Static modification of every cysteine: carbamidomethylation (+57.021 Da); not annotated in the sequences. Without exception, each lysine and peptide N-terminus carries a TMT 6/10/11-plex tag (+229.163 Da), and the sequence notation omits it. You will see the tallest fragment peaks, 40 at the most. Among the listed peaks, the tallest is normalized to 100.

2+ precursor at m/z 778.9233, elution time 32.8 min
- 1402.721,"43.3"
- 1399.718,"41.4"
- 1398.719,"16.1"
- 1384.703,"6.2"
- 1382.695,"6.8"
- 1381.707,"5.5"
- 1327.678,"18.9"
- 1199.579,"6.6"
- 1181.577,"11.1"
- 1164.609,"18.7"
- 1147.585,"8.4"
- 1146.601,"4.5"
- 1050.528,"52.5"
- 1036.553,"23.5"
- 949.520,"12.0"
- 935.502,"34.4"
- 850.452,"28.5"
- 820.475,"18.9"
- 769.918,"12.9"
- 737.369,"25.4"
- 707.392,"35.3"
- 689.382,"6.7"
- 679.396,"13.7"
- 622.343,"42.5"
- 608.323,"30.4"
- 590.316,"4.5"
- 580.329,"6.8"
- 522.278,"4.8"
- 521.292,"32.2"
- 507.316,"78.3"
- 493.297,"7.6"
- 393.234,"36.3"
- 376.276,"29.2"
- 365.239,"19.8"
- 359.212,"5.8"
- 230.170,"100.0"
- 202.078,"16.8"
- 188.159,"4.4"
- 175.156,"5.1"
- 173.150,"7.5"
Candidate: YQSVIDDMK
Assignment confidence: 99%
Modified residues: only the fixed ones
Molecular formula: C63[13C]8H115N13[15N]2O21S
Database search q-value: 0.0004
Residues the ladder does not order: none
Annotation:
- 1402.721,"43.3" = unknown
- 1399.718,"41.4" = unknown
- 1398.719,"16.1" = unknown
- 1384.703,"6.2" = unknown
- 1382.695,"6.8" = unknown
- 1381.707,"5.5" = unknown
- 1327.678,"18.9" = unknown
- 1199.579,"6.6" = unknown
- 1181.577,"11.1" = b8+
- 1164.609,"18.7" = y8+
- 1147.585,"8.4" = y8-NH3+
- 1146.601,"4.5" = y8-H2O+
- 1050.528,"52.5" = b7+
- 1036.553,"23.5" = y7+
- 949.520,"12.0" = y6+
- 935.502,"34.4" = b6+
- 850.452,"28.5" = y5+
- 820.475,"18.9" = b5+
- 769.918,"12.9" = precursor-H2O++
- 737.369,"25.4" = y4+
- 707.392,"35.3" = b4+
- 689.382,"6.7" = b4-H2O+
- 679.396,"13.7" = a4+
- 622.343,"42.5" = y3+
- 608.323,"30.4" = b3+
- 590.316,"4.5" = b3-H2O+
- 580.329,"6.8" = a3+
- 522.278,"4.8" = unknown
- 521.292,"32.2" = b2+
- 507.316,"78.3" = y2+
- 493.297,"7.6" = a2+
- 393.234,"36.3" = b1+
- 376.276,"29.2" = y1+
- 365.239,"19.8" = a1+
- 359.212,"5.8" = unknown
- 230.170,"100.0" = whole tag
- 202.078,"16.8" = unknown
- 188.159,"4.4" = unknown
- 175.156,"5.1" = unknown
- 173.150,"7.5" = unknown

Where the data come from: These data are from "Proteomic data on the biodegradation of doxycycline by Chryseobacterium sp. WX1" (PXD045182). Organism of origin: Chryseobacterium sp. P567. Recorded for this sample: strain: WX1; material: cells; time: 24 h; medium: doxycycline degradation medium. Enzyme used for proteolysis: trypsin. MS2 spectra: HCD, acquired on Orbitrap Exploris 480.